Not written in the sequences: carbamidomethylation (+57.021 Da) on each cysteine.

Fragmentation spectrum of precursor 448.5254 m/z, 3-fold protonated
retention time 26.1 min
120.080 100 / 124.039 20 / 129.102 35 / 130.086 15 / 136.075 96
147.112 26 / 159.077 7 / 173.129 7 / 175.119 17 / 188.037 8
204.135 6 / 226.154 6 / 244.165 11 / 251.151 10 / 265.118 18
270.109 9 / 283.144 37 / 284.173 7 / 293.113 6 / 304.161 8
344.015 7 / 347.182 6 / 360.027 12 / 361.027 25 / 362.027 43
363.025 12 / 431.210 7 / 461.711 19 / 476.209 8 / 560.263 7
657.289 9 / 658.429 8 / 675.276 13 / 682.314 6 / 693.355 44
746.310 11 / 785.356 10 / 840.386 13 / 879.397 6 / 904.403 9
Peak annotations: 147.112 = y1 +K, 284.173 = y2 +H, 431.210 = y3 +M[Oxidation], 675.276 = y5 +DE, 746.310 = y6 +A, 129.102 = y1-H2O, 130.086 = y1-NH3, 682.314 = y6-CH4SO, 840.386 = y8-CH4SO, 283.144 = a2, 159.077 = int(GT), 265.118 = int(YE-CO), 293.113 = int(YE), 120.080 = imm F, 136.075 = imm Y
Peptide matches:
1. FYEGTADEM[Oxidation]HK [0.99]
Modifications: oxidation on M9; Molecular formula: C58H82N14O21S; Theoretical neutral mass: 1342.5500 Da; Error: +3.3 ppm; Intensity explained: 55%; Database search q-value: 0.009; Measured neutral mass: 1342.554 Da; Residues the ladder does not order: F1-T5, D7-E8

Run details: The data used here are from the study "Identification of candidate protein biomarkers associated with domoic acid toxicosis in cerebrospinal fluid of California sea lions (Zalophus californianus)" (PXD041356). The sample analysed here came from Zalophus californianus. Enzyme used for proteolysis: trypsin. The data come from Orbitrap Fusion Lumos.